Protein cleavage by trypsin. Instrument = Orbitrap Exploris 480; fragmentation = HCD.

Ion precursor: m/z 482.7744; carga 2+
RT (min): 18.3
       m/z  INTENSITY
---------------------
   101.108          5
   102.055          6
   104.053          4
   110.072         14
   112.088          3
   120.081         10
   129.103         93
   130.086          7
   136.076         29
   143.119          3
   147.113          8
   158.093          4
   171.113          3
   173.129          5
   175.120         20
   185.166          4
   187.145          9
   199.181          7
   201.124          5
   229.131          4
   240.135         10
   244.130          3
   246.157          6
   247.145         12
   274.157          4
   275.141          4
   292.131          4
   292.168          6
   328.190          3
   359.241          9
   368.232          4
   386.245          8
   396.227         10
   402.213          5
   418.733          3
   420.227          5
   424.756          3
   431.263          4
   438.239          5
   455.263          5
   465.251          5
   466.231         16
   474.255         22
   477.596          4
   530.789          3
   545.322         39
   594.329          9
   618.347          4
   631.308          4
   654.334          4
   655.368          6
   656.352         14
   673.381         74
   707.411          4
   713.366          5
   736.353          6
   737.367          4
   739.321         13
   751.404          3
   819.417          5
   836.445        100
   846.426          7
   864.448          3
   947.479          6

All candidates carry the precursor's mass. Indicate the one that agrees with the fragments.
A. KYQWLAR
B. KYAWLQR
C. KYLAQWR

KYQWLAR, option A. The matched b and y ions number 8 for A, 5 for B and 4 for C.

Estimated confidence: very strong, 99%
Identified fragments: 836.45 [y_6], 673.38 [y_5], 545.32 [y_4], 136.08 [immonium Y], 474.26 [prec-17^2], 175.12 [y_1], 656.35 [y_5-17], 359.24 [y_3], 246.16 [y_2], 292.17 [b_2], 101.11 [a_1], 819.42 [y_6-17], 402.21 [b_3-18], 420.23 [b_3], 158.09 [y_1-17], 274.16 [b_2-18], 275.14 [b_2-17], 292.13 [YQ internal], 229.13 [y_2-17], 112.09 [immonium R-17]